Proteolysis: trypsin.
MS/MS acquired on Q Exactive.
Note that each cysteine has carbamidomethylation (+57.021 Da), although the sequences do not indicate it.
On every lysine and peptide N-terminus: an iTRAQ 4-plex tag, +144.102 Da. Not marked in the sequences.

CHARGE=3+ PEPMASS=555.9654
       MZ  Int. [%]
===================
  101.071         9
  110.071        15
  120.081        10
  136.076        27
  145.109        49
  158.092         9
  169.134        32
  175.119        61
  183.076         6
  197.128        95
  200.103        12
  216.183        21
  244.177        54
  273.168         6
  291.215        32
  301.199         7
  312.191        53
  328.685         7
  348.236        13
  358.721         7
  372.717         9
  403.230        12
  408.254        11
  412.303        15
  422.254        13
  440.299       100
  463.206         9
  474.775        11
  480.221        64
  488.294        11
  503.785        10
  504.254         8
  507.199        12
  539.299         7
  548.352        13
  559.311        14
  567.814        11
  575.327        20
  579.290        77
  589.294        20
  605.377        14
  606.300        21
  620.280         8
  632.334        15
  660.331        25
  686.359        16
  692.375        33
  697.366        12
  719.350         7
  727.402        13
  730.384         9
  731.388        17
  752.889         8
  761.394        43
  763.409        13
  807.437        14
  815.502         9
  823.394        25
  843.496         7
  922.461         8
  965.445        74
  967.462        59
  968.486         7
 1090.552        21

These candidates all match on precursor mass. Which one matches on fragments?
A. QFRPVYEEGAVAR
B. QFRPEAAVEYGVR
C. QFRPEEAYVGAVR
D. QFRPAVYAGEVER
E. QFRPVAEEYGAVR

D: QFRPAVYAGEVER. Looking at matched b and y ions, we get 4 for A, 4 for B, 4 for C, 16 for D and 7 for E.

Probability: 99%
Marked peaks:
imm. Q: 101.071
imm. F: 120.081
imm. Y: 136.076
cleaved tag: 145.109
y1-NH3: 158.092
y1: 175.119
b1: 273.168
b4-NH3++: 328.685
b5++: 372.717
y3: 403.230
b6++: 422.254
b7++: 503.785
b8++: 539.299
b3-NH3: 559.311
b9++: 567.814
y5: 589.294
b10++: 632.334
y6: 660.331
y12++: 697.366
b5-NH3: 727.402
a6: 815.502
y7: 823.394
b6: 843.496
y8: 922.461
y10: 1090.552